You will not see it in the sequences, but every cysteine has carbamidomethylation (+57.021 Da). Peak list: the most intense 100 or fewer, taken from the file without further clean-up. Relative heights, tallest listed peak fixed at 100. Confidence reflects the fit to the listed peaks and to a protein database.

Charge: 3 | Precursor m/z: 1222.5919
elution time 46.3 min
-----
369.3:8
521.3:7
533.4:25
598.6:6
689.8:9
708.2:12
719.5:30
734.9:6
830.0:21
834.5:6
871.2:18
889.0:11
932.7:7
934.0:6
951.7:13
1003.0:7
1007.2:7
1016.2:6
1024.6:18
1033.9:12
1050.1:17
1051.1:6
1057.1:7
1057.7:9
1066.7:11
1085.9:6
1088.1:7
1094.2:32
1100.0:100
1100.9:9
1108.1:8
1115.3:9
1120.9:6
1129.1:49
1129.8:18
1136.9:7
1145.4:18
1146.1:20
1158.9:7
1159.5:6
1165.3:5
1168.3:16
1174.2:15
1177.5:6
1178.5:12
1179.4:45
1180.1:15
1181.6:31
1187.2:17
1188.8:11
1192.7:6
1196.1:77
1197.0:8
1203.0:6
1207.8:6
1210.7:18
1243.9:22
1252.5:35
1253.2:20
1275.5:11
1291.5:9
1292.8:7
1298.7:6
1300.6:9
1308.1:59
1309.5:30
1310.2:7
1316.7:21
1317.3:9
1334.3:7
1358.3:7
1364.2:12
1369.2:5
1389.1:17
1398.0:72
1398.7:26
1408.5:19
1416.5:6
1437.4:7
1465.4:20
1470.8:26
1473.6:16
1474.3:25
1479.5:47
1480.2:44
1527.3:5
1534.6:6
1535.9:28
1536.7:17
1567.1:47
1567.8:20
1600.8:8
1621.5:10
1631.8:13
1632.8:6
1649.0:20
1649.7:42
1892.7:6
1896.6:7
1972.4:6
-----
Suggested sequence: [-17.0265]-QGISPELYYQITGTTEKDLHVQMESDADERTK
Certainty: high, 99%
PTMs: cyclisation to pyroglutamate on the N-terminus
Molecular formula: C157H245N41O58S
Bonds covered: 20 of 31
Protein match: Trigger factor (tig, A0A2T5ILQ5)
Residues: 327-358
Fragment ions: 369.3 b4, 533.4 y4, 708.2 b7, 719.5 y6, 834.5 y7, 871.2 b8, 932.7 y24+++, 951.7 y16++, 1016.2 y17++, 1024.6 y26+++, 1057.7 y18-H2O++, 1066.7 y18++, 1100.0 y28+++, 1108.1 y19-H2O++, 1129.1 y29+++, 1129.8 b20++, 1145.4 y20++ or b10-NH3, 1174.2 b31+++, 1179.4 b21++, 1181.6 y10, 1187.2 y21-H2O++, 1196.1 y21++, 1252.5 y22++, 1275.5 b11, 1309.5 y11, 1316.7 y23++, 1364.2 b24-H2O++, 1398.0 y24++, 1465.4 b26-H2O++, 1470.8 y25-H2O++, 1474.3 b26++, 1479.5 y25++, 1527.3 y26-H2O++, 1567.1 b28++, 1600.8 y27++, 1631.8 b29++, 1649.7 y28++

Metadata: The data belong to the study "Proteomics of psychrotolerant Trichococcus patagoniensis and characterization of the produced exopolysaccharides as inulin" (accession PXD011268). The sample was prepared from Trichococcus patagoniensis. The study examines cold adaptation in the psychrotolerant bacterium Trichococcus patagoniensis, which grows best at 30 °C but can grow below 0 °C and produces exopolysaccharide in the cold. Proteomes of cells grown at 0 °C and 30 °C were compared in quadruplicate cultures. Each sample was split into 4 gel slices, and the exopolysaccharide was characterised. Recorded for this sample: strain: DSM 18806T; material: cells; treatment: growth at 30 °C; extract: French press lysate, in-gel tryptic digest; fraction: gel slice b. The peptides result from digestion with trypsin. The measurements used LTQ Orbitrap as the mass spectrometer and CID for fragmentation. Fragments were measured at unit resolution, so match them within 0.5 m/z.